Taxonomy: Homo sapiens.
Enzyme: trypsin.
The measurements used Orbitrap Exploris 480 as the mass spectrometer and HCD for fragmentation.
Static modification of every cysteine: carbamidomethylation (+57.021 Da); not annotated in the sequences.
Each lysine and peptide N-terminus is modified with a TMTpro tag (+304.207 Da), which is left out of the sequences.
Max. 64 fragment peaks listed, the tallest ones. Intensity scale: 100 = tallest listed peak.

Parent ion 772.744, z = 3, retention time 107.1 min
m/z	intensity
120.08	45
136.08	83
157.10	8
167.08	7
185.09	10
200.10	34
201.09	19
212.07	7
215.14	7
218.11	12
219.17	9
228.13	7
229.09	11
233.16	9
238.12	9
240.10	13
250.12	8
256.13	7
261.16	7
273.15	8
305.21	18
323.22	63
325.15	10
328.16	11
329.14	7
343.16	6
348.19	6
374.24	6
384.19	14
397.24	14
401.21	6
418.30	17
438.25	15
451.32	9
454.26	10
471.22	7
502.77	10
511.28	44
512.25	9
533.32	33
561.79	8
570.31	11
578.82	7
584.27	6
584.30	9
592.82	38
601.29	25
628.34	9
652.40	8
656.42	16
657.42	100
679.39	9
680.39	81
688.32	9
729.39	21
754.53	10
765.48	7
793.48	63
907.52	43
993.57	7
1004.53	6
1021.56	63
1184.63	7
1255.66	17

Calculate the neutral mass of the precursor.
2315.210 Da, i.e. (m/z − 1.00728) × 3.

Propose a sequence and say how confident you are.
- IDFLNNYALFLSPSAQQA [high, 99%]

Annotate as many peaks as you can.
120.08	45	immonium F
136.08	83	immonium Y
157.10	8	internal SP-CO
167.08	7	internal SP-H2O
185.09	10	internal SP
200.10	34	y_2-H2O
201.09	19	y_2-NH3
212.07	7	n/a
215.14	7	n/a
218.11	12	y_2
219.17	9	n/a
228.13	7	internal LN
229.09	11	internal NN
233.16	9	internal FL-CO
238.12	9	internal PSA-H2O
240.10	13	n/a
250.12	8	n/a
256.13	7	internal PSA
261.16	7	internal FL
273.15	8	n/a
305.21	18	tag ion
323.22	63	n/a
325.15	10	n/a
328.16	11	y_3-H2O
329.14	7	y_3-NH3
343.16	6	internal SPSA
348.19	6	internal YAL
374.24	6	n/a
384.19	14	internal PSAQ
397.24	14	n/a
401.21	6	n/a
418.30	17	b_1
438.25	15	n/a
451.32	9	n/a
454.26	10	n/a
471.22	7	n/a
502.77	10	n/a
511.28	44	n/a
512.25	9	internal PSAQQ
533.32	33	b_2
561.79	8	n/a
570.31	11	n/a
578.82	7	n/a
584.27	6	y_6-NH3
584.30	9	n/a
592.82	38	n/a
601.29	25	y_6
628.34	9	n/a
652.40	8	a_3
656.42	16	n/a
657.42	100	n/a
679.39	9	n/a
680.39	81	b_3
688.32	9	y_7
729.39	21	n/a
754.53	10	n/a
765.48	7	a_4
793.48	63	b_4
907.52	43	b_5
993.57	7	a_6
1004.53	6	b_6-NH3
1021.56	63	b_6
1184.63	7	b_7
1255.66	17	b_8

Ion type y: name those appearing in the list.
y2, y6 and y7.

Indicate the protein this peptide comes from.
Apolipoprotein B-100 (APOB, P04114), residues 3068 to 3085.